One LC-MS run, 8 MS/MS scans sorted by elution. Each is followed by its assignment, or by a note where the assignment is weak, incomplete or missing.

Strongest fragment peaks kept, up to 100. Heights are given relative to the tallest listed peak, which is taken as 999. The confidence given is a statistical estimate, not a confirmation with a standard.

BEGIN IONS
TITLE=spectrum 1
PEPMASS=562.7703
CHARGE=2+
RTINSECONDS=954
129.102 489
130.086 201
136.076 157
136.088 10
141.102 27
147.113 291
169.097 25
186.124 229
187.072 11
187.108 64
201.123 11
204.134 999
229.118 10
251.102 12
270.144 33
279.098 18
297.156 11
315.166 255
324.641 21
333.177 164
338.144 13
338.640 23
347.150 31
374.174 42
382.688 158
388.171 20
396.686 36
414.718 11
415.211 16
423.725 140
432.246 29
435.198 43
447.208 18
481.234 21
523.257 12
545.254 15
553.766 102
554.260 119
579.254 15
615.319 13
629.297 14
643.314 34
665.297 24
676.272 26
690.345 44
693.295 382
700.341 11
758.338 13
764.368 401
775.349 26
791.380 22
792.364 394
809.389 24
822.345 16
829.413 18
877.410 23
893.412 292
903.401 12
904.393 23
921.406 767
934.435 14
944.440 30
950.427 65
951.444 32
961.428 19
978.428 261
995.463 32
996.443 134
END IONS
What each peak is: 147.113 y1; 204.134 y2; 333.177 y3; 432.246 y4; 690.345 y7; 423.725 y8^2; 481.234 y9^2; 279.098 b2; 435.198 b3; 579.254 b5; 693.295 b6; 347.150 b6^2; 792.364 b7; 396.686 b7^2; 921.406 b8; 978.428 b9; 129.102 y1-18; 130.086 y1-17; 186.124 y2-18; 187.108 y2-17; 315.166 y3-18; 829.413 y8-17; 414.718 y8-18^2; 944.440 y9-17; 676.272 b6-17; 338.144 b6-18^2; 338.640 b6-17^2; 388.171 b7-17^2; 903.401 b8-18; 251.102 a2; 665.297 a6; 764.368 a7; 893.412 a8; 950.427 a9; 553.766 p-18^2; 554.260 p-17^2; 187.072 int(EG); 201.123 int(VE-28); 229.118 int(VE); 136.076 immonium Y
Best match: YDRGSNVEGK (confidence 0.99)
Chemical formula: C46H73N15O18 | Explained intensity: 88% | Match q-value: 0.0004 | Peptide ends: one end was not made by the enzyme | Order taken from the database: G4-S5

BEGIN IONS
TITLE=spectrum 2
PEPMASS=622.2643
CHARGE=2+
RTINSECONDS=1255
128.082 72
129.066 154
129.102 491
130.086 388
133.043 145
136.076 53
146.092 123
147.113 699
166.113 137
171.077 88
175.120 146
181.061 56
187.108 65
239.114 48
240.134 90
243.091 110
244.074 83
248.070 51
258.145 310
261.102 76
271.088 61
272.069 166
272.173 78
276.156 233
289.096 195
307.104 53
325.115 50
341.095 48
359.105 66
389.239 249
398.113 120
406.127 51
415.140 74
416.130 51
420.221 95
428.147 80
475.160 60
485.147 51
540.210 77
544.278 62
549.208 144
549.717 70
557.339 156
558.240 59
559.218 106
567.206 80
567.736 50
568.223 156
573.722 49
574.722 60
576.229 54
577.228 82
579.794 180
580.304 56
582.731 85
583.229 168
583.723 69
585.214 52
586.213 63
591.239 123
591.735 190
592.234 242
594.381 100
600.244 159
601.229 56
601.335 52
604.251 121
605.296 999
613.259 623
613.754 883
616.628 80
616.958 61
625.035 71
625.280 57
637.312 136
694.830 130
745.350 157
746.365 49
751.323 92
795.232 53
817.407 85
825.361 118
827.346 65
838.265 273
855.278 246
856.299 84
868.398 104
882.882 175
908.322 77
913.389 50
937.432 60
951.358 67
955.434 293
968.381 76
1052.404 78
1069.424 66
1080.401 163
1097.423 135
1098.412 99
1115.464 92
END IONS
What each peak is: 147.113 y1; 276.156 y2; 389.239 y3; 868.398 y8; 955.434 y9; 1115.464 y10; 558.240 y10^2; 289.096 b2; 968.381 b9; 1097.423 b10; 129.102 y1-18; 130.086 y1-17; 258.145 y2-18; 605.296 y5-18; 937.432 y9-18; 549.717 y10-17^2; 271.088 b2-18; 272.069 b2-17; 359.105 b3-17; 415.140 b4-18; 838.265 b8-17; 951.358 b9-17; 1080.401 b10-17; 261.102 a2; 1069.424 a10; 613.259 p-18^2; 613.754 p-17^2; 248.070 int(C(cam)S); 133.043 immonium C(cam)
Best match: QC(cam)SGSTPDLEK and a sodium ion in place of a proton (+21.982 Da), position not fixed by the fragments (confidence 0.90)

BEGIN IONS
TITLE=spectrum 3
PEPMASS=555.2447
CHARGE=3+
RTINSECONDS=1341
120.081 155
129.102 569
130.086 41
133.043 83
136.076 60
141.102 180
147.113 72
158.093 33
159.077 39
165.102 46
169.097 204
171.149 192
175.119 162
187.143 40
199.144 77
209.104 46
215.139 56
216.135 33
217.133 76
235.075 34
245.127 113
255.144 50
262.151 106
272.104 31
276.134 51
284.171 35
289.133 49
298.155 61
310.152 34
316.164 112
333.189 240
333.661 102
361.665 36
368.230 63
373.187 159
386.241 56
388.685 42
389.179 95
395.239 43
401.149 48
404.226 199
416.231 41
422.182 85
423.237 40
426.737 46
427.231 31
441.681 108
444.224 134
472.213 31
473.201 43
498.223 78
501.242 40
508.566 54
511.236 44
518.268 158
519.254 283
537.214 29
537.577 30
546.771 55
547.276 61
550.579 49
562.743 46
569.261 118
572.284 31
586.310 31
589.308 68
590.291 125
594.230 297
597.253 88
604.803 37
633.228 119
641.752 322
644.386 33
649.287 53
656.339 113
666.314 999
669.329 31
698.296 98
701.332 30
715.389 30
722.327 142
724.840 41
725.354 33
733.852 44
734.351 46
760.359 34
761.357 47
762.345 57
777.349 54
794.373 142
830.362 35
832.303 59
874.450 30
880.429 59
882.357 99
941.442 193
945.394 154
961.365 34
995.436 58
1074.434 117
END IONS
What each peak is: 175.119 y1; 262.151 y2; 333.189 y3; 404.226 y4; 519.254 y5; 590.291 y6; 215.139 b2; 423.237 b4; 830.362 b7; 945.394 b8; 473.201 b8^2; 1074.434 b9; 158.093 y1-17; 245.127 y2-17; 316.164 y3-17; 501.242 y5-18; 572.284 y6-18; 701.332 y7-18; 187.143 a2; 395.239 a4; 310.152 int(TAH); 136.076 immonium Y
Best match: ITAHYEDDEAN(deam)AASR (confidence 0.90)
Chemical formula: C68H102N20O29 | Explained intensity: 22% | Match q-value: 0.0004 | Order taken from the database: I1-T2, A3-H4, Y5-D7

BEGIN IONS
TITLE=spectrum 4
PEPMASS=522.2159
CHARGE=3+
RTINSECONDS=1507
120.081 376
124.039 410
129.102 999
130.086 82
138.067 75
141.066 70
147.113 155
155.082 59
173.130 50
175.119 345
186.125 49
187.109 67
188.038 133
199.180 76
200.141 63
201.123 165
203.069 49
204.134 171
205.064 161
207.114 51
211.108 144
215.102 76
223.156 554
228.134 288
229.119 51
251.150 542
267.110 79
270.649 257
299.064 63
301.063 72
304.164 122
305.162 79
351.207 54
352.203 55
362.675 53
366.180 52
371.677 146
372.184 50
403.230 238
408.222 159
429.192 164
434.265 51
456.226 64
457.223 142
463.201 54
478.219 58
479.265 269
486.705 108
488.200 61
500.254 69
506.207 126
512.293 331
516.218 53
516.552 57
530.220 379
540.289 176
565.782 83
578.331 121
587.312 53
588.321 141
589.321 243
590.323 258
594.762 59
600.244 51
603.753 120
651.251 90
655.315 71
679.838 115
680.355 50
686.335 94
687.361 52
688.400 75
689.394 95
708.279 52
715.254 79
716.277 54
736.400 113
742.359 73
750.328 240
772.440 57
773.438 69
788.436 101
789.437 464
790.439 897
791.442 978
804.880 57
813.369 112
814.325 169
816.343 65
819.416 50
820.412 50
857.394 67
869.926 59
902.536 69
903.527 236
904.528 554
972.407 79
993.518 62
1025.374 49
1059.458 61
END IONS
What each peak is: 175.119 y1; 304.164 y2; 403.230 y3; 540.289 y4; 270.649 y4^2; 655.315 y5; 371.677 y6^2; 429.192 y7^2; 972.407 y8; 486.705 y8^2; 530.220 y9^2; 603.753 y10^2; 506.207 b4; 362.675 y6-18^2; 488.200 b4-18; 516.218 p-18^3; 120.081 immonium F; 516.552 p-18^3 M+1
Best match: C(pyrocam)SKFSDDSDHVER (confidence 0.70)

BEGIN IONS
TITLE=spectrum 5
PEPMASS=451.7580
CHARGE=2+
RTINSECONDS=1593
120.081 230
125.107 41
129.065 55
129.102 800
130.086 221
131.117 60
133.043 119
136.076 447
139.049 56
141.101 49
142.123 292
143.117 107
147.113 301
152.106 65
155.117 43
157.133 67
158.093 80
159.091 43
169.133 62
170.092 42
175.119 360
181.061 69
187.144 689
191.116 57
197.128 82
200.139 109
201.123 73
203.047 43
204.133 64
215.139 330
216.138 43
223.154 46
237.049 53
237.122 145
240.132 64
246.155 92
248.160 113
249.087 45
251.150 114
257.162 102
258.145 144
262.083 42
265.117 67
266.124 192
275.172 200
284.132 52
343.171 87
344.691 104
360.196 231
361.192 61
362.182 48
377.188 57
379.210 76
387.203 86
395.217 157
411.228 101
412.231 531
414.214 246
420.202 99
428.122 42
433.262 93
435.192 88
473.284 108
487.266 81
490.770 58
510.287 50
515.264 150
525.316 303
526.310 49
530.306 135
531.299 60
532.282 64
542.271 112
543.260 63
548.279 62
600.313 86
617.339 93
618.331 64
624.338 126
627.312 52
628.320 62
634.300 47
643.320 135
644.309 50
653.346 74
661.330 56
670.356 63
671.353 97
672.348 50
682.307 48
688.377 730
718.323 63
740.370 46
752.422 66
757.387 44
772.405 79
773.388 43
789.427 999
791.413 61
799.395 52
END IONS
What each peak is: 147.113 y1; 275.172 y2; 412.231 y3; 525.316 y4; 688.377 y5; 344.691 y5^2; 789.427 y6; 395.217 y6^2; 215.139 b2; 129.102 y1-18; 130.086 y1-17; 257.162 y2-18; 258.145 y2-17; 671.353 y5-17; 772.405 y6-17; 197.128 b2-18; 187.144 a2; 223.154 int(LH-28); 237.122 int(TY-28); 251.150 int(LH); 265.117 int(TY); 266.124 int(HQ); 379.210 int(LHQ); 414.214 int(YLH); 515.264 int(TYLH); 542.271 int(YLHQ); 136.076 immonium Y
Best match: ITYLHQK (confidence 0.99)
Chemical formula: C42H67N11O11 | Explained intensity: 56% | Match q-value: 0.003 | Peptide ends: one end was not made by the enzyme | Order taken from the database: none

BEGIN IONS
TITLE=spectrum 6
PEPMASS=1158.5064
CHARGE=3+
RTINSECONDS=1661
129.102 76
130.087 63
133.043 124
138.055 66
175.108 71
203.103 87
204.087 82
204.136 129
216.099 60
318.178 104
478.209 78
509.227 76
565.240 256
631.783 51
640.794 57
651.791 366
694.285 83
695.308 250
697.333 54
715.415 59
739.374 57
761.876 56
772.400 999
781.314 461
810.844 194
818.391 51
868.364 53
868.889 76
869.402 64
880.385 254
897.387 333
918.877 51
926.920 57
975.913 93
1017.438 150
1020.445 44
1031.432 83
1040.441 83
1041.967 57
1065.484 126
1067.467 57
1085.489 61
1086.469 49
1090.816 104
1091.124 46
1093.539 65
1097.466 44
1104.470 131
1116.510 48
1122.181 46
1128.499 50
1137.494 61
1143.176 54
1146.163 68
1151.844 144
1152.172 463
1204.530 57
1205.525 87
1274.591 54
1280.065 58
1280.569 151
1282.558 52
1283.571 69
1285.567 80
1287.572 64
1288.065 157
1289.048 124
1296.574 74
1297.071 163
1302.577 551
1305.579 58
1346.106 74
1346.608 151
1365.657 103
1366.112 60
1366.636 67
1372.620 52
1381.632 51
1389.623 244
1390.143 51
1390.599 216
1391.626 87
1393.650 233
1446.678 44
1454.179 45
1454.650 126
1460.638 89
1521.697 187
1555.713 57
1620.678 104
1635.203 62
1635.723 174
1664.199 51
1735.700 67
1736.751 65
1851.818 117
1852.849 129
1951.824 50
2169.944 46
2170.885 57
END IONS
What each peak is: 204.136 y2; 318.178 y3; 478.209 y4; 565.240 y5; 694.285 y6; 781.314 y7; 880.385 y8; 1017.438 y9; 509.227 y9^2; 1104.470 y10; 1205.525 y11; 1302.577 y12; 651.791 y12^2; 1389.623 y13; 695.308 y13^2; 1460.638 y14; 1620.678 y15; 810.844 y15^2; 1735.700 y16; 868.364 y16^2; 918.877 y17^2; 975.913 y18^2; 1288.065 y24^2; 1366.112 y25^2; 1635.203 y29^2; 203.103 b2; 897.387 b7; 1065.484 b9; 1280.569 b11; 640.794 b11^2; 1393.650 b12; 697.333 b12^2; 1521.697 b13; 818.391 b14^2; 868.889 b15^2; 1851.818 b16; 1041.967 b18^2; 2169.944 b19; 1085.489 b19^2; 1296.574 b23^2; 1346.106 b24^2; 129.102 y1-18; 130.087 y1-17; 1086.469 y10-18; 1285.567 y12-17; 1031.432 y19-17^2; 631.783 b11-18^2; 1287.572 b23-18^2; 175.108 a2; 1365.657 a12; 1151.844 p-18^3; 1152.172 p-17^3; 216.099 int(SQ); 133.043 immonium C(cam); 1297.071 b23^2 M+1; 1346.608 b24^2 M+1
Best match: TTC(cam)SYQRPASQIQNTDC(cam)ASPTSHVSESC(cam)NGK with an M+2 precursor (confidence 0.99)
Chemical formula: C137H219N45O55S3 | Explained intensity: 66% | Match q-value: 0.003 | Order taken from the database: C3-Q6, P8-A9, S10-Q11, G30-K31

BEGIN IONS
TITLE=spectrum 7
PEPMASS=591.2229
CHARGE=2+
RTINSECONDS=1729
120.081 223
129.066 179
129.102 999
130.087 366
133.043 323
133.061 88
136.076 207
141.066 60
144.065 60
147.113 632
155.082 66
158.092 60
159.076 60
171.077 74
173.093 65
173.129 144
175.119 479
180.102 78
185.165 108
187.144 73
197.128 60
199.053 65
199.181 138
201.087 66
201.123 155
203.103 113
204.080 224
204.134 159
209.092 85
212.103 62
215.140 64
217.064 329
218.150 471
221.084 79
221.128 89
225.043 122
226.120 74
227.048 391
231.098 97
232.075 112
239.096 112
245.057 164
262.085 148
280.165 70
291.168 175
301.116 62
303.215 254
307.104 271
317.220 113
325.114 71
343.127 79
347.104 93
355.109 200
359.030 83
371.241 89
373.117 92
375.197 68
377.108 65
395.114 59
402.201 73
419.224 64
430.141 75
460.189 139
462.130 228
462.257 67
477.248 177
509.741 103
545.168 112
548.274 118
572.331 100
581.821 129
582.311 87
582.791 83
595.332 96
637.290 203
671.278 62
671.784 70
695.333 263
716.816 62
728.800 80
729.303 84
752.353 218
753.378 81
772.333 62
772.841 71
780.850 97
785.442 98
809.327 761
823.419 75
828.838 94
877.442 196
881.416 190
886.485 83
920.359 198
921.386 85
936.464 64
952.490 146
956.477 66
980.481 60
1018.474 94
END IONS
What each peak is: 147.113 y1; 218.150 y2; 317.220 y3; 477.248 y4; 809.327 y7; 920.359 y8; 262.085 b2; 373.117 b3; 430.141 b4; 545.168 b5; 129.102 y1-18; 130.087 y1-17; 201.123 y2-17; 355.109 b3-18; 133.043 a1
Best match: C(cam)TQ(-nh3)GDC(cam)C(cam)VAK (confidence 0.65)

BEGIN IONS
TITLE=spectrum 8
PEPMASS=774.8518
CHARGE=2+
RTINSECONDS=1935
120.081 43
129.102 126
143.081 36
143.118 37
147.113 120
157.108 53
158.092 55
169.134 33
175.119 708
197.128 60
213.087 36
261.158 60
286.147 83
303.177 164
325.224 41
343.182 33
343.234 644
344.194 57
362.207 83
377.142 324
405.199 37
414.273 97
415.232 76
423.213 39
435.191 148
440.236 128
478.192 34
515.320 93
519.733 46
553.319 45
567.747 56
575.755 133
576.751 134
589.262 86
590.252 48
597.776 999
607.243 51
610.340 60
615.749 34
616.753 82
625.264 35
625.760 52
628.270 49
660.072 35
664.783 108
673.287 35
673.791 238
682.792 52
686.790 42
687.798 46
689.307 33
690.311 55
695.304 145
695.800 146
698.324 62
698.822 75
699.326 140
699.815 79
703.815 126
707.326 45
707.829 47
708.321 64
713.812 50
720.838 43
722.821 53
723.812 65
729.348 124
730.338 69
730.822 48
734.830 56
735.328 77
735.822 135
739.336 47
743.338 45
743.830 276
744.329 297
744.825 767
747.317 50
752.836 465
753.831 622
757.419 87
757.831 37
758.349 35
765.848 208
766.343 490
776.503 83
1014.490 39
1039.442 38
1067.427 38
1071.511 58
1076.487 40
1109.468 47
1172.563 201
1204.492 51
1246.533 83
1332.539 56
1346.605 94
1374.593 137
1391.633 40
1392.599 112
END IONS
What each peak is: 175.119 y1; 303.177 y2; 440.236 y3; 553.319 y4; 610.340 y5; 757.419 y6; 1014.490 y8; 1071.511 y9; 1172.563 y10; 703.815 y12^2; 739.336 y13^2; 143.081 b2; 377.142 b4; 478.192 b5; 1109.468 b11; 1246.533 b12; 1374.593 b13; 687.798 b13^2; 157.108 y1-18; 158.092 y1-17; 286.147 y2-17; 423.213 y3-17; 695.304 y12-17^2; 730.338 y13-18^2; 730.822 y13-17^2; 765.848 p-18^2; 766.343 p-17^2; 120.081 immonium F; 695.800 y12-17^2 M+1
Best match: AAPDTGPC(cam)FGLHQR + a sodium ion in place of a proton (+21.982 Da) (site open) (confidence 0.90)

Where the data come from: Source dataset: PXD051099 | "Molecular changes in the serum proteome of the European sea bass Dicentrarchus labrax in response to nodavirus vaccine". Organism: Dicentrarchus labrax. Experimental condition: material: blood serum. Proteolytic enzyme: trypsin. Source instrument: Orbitrap Exploris 480.